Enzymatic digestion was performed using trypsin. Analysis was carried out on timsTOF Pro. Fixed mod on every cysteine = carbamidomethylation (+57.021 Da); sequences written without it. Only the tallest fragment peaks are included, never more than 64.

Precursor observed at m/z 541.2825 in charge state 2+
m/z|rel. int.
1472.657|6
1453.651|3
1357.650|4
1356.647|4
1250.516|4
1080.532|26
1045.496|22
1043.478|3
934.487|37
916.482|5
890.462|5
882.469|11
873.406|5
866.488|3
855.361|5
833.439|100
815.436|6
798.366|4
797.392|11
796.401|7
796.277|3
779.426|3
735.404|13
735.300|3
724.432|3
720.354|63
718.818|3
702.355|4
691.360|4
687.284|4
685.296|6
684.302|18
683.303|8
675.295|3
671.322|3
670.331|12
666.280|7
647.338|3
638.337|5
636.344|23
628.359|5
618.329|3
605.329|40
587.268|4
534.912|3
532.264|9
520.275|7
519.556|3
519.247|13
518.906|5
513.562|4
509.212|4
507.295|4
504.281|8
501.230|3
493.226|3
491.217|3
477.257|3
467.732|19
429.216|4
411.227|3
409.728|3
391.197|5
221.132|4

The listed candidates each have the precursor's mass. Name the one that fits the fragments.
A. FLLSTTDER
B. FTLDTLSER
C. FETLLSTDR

FTLDTLSER, option B.

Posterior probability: 99%
Annotated peaks: 391.197 is y3 +SER | 504.281 is y4 +L | 605.329 is y5 +T | 720.354 is y6 +D | 833.439 is y7 +L | 934.487 is y8 +T | 691.360 is b6 | 702.355 is y6-H2O | 815.436 is y7-H2O | 916.482 is y8-H2O | 221.132 is a2